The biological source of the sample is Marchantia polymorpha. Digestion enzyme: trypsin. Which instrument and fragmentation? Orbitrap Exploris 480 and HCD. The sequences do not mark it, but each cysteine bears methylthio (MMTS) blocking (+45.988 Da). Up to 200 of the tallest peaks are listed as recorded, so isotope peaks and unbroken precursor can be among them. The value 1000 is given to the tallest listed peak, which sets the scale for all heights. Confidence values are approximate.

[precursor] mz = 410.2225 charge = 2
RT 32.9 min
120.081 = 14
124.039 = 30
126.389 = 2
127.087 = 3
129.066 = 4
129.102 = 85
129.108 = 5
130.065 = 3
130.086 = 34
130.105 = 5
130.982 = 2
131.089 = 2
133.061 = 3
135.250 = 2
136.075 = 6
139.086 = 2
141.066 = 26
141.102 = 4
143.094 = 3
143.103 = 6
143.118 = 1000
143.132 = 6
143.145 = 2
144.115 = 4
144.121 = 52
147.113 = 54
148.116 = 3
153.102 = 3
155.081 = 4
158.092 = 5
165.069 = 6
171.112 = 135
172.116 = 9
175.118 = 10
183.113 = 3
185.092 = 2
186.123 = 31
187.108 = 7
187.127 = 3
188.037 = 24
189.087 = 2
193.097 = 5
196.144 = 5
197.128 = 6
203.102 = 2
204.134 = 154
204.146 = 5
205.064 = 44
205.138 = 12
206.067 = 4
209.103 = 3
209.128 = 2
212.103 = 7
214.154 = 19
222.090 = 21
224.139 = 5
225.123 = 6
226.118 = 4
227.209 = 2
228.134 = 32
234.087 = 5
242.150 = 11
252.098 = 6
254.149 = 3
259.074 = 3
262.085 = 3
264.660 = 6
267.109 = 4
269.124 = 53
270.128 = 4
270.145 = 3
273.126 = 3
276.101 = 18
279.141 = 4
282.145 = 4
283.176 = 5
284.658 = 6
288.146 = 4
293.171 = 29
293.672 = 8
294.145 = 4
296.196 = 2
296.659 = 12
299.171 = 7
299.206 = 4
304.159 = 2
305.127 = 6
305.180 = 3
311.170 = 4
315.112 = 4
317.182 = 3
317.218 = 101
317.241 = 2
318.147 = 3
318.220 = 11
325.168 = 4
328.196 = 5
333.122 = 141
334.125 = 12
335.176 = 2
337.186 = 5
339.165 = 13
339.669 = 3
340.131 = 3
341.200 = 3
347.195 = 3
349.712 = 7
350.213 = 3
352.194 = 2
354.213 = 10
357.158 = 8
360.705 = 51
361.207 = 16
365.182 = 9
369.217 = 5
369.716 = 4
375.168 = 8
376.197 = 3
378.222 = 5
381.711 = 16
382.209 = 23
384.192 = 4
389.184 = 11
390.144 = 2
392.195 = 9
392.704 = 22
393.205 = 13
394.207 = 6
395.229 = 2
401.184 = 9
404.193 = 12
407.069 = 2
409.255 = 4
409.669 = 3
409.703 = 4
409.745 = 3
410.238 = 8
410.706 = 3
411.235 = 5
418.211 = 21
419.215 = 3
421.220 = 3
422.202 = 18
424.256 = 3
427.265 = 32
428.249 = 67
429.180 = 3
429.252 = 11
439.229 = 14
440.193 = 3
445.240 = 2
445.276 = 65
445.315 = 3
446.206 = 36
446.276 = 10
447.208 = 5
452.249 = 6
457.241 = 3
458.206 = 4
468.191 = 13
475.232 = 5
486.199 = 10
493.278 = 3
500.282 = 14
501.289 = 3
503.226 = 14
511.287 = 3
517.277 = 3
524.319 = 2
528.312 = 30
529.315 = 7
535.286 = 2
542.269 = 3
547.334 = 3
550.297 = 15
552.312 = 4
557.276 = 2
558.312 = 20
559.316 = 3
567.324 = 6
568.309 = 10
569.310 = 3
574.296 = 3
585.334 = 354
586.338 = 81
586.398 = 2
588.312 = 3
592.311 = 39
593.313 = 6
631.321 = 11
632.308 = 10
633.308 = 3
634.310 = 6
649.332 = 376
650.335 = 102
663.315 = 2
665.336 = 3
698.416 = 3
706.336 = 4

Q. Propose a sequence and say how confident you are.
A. GLGM(ox)QLGK
Assignment confidence: confident, 99%

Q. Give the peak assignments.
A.
147.113: y1
204.134: y2
317.218: y3
445.276: y4
592.311: y5
296.659: y5 2+
649.332: y6
325.168: y6 2+
381.711: y7 2+
171.112: b2
228.134: b3
375.168: b4
503.226: b5
129.102: y1-H2O
130.086: y1-NH3
186.123: y2-H2O
187.108: y2-NH3
299.206: y3-H2O
427.265: y4-H2O
428.249: y4-NH3
528.312: y5-CH4SO
264.660: y5-CH4SO 2+
288.146: y5-NH3 2+
585.334: y6-CH4SO
632.308: y6-NH3
293.171: y6-CH4SO 2+
698.416: y7-CH4SO
349.712: y7-CH4SO 2+
153.102: b2-H2O
311.170: b4-CH4SO
357.158: b4-H2O
439.229: b5-CH4SO
486.199: b5-NH3
552.312: b6-CH4SO
143.118: a2
475.232: a5
378.222: precursor-CH4SO 2+
205.064: int(GM(ox))
214.154: int(QL-CO)
242.150: int(QL)
276.101: int(M(ox)Q)
299.171: int(QLG)
318.147: int(LGM(ox))
333.122: int(GM(ox)Q)
389.184: int(M(ox)QL)
446.206: int(LGM(ox)Q)
131.089: y1-NH3 isotope
148.116: y1 isotope
172.116: b2 isotope
187.127: y2-H2O isotope
205.138: y2 isotope
206.067: int(GM(ox)) isotope
293.672: y6-CH4SO 2+ isotope
318.220: y3 isotope
334.125: int(GM(ox)Q) isotope
350.213: y7-CH4SO 2+ isotope
429.252: y4-NH3 isotope
446.276: y4 isotope
447.208: int(LGM(ox)Q) isotope
529.315: y5-CH4SO isotope
586.338: y6-CH4SO isotope
593.313: y5 isotope
633.308: y6-NH3 isotope
650.335: y6 isotope

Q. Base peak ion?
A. m/z 143.118 = a2; the first 2 residues (GL), charge 1+, minus CO.

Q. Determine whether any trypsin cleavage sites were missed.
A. There are none.

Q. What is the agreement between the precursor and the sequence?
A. The m/z should be 410.2233 in theory, so the error is -1.9 ppm.

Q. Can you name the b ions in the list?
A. b2, b3, b4 and b5.